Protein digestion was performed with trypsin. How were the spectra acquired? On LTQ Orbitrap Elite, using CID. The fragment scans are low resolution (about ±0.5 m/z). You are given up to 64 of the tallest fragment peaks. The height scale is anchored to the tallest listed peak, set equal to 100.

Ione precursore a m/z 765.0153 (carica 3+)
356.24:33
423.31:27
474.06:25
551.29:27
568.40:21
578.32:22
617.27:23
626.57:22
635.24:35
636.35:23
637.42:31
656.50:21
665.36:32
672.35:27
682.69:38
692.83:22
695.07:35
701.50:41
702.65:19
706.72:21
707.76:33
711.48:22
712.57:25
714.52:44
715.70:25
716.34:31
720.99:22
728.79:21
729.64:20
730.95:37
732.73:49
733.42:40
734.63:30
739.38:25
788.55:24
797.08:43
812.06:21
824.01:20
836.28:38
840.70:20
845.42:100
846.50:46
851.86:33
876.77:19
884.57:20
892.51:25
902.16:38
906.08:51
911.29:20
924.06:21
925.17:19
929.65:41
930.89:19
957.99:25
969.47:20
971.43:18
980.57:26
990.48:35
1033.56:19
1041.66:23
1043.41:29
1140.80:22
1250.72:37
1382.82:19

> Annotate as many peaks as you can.
578.32: y5+, 635.24: y6+, 845.42: y8+, 423.31: y8++, 1033.56: y10+, 1250.72: y12+, 682.69: y13++, 732.73: y14++, 797.08: y15++, 876.77: y16++, 969.47: y18++, 356.24: b3+, 701.50: b6+, 929.65: b8+, 1043.41: b9+, 924.06: b17++, 665.36: b12-H2O++, 702.65: b6+ iso1, 846.50: y8+ iso1

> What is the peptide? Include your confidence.
LELQGC[+57.0215]EVNGC[+57.0215]STPLGMENGK, probability 0.99

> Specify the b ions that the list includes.
b3, b6, b8, b9 and b17.

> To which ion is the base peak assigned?
The identity of the m/z 845.42 peak is y8+: the last 8 residues (PLGMENGK), charge 1+.

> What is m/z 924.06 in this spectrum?
Peak m/z 924.06 -> b17++: the first 17 residues (LELQGCEVNGCSTPLGM), charge 2+.

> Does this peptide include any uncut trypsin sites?
It has none.